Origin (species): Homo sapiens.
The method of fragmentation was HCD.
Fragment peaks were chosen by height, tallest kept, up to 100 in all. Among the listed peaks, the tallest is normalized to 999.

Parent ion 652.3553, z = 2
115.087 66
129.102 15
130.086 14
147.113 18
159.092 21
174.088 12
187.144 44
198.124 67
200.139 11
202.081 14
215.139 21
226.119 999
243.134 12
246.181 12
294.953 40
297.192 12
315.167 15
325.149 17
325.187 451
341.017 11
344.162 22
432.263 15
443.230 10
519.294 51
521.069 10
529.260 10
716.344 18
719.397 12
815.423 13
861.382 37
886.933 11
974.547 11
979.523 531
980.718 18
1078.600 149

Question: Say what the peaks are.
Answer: y1 +K 147.113, y2 +V 246.181, y3 +W 432.263, y4 +S 519.294, y8 979.523, y9 +V 1078.600, b2 +PQ 226.119, b3 +V 325.187, y1-H2O 129.102, y1-NH3 130.086, a2 198.124, a3 297.192, imm W 159.092

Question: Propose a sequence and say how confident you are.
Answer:
* PQVPYTVSWVK	confident, 99%

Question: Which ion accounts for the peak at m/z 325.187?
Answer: The ion at m/z 325.187 is b3, corresponding to the first 3 residues (PQV), charge 1+.

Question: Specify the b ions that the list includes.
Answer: b2 and b3.